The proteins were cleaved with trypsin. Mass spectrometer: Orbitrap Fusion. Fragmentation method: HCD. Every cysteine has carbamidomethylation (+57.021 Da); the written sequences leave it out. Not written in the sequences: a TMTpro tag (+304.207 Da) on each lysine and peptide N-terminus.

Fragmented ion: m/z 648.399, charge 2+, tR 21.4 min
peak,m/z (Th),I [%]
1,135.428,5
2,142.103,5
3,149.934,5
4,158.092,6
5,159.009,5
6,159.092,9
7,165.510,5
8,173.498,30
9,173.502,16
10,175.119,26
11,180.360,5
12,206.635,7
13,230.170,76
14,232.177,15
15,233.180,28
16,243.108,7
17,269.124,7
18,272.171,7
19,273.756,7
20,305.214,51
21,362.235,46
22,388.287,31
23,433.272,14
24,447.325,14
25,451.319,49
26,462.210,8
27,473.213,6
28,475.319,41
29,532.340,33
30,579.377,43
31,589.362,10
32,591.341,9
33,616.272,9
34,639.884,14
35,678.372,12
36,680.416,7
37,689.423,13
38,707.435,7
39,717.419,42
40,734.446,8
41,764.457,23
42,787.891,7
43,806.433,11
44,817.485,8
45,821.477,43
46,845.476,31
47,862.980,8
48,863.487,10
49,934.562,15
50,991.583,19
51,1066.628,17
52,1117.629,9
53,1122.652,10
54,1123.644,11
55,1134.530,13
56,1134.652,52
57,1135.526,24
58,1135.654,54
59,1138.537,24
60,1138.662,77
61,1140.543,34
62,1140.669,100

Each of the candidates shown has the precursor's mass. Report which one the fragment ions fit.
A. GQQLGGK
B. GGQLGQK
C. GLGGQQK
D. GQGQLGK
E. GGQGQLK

Result: C, GLGGQQK. Matched b and y ions by option: 4 for A, 6 for B, 12 for C, 4 for D and 4 for E.

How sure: firm
What each peak is:
- y1, 451.319
- y2, 579.377
- y3, 707.435
- y4, 764.457
- y5, 821.477
- y6, 934.562
- b1, 362.235
- b2, 475.319
- b3, 532.340
- b4, 589.362
- b5, 717.419
- b6, 845.476
- y3-H2O, 689.423
- a2, 447.325
- a6, 817.485
- precursor-NH3 2+, 639.884
- internal-GGQ, 243.108
- intact tag, 305.214